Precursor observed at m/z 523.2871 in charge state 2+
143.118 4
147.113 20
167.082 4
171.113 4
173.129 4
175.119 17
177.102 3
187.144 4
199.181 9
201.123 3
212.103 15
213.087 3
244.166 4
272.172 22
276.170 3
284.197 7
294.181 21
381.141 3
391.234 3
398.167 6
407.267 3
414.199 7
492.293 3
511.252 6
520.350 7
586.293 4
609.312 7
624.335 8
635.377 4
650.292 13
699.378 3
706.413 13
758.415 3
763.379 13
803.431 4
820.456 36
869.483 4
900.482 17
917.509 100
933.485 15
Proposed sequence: GAPNADLIFK
Assignment confidence: 99%
Chemical formula: C48H76N12O14 | Matched intensity: 63% | Bonds covered: 8 of 9 | Protein match: Regulator of nonsense transcripts 2 (Upf2, A2AT37) | Neutral mass: 1044.560 Da | Order taken from the database: G1-A2
Marked peaks:
| m/z | ion |
|---|---|
| 147.113 | y(1) |
| 294.181 | y(2) |
| 407.267 | y(3) |
| 520.350 | y(4) |
| 635.377 | y(5) |
| 706.413 | y(6) |
| 820.456 | y(7) |
| 917.509 | y(8) |
| 276.170 | y(2)-H2O |
| 803.431 | y(7)-NH3 |
| 900.482 | y(8)-NH3 |
| 212.103 | int PN |
| 398.167 | int PNAD |
| 414.199 | int NADL |
| 511.252 | int PNADL |
| 624.335 | int PNADLI |

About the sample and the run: organism=Mus musculus. Sample conditions: material: RNA pull-down eluate from differentiated neuronal cell lysate; extract: desthiobiotinylated RNA affinity purification. Protein cleavage by trypsin. Source instrument: Q Exactive HF. Multiply charged fragments may be listed at their singly charged m/z, since the data were charge-deconvoluted.